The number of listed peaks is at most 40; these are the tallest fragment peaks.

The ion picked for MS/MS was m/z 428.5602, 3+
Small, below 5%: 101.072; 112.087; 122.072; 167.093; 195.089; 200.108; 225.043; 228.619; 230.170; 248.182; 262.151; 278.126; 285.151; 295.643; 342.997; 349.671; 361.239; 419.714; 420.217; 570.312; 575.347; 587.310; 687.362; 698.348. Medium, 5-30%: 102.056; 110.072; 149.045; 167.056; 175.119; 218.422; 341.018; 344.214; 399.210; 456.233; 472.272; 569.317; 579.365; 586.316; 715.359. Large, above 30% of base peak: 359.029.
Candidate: [+229.1629]-NQNELGHSR, 99%
Formula: C49[13C]4H87N18[15N]O18 | Calculated monoisotopic mass: 1282.6581 Da | Error: +0.5 ppm | Backbone bonds with an ion: 8 of 8 | Species: Rattus norvegicus | Observed mass: 1282.659 Da | Order not fixed by the main ion series: none
Labelled peaks:
* 101.072 = imm(Q)
* 102.056 = imm(E)
* 110.072 = imm(H)
* 112.087 = imm(R-NH3)
* 175.119 = y1
* 200.108 = y3++
* 228.619 = y4++
* 230.170 = intact tag
* 262.151 = y2
* 344.214 = b1
* 399.210 = y3
* 456.233 = y4
* 472.272 = b2
* 569.317 = y5
* 586.316 = b3
* 687.362 = a4
* 715.359 = b4

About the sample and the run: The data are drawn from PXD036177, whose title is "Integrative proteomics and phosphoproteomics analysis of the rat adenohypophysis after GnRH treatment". The sample analysed here came from Rattus norvegicus. Sample conditions: material: adenohypophysis; multiplexed conditions: negative control and GnRH (gonadorelin) treated. Cleaved with trypsin. These are HCD spectra acquired on Q Exactive HF.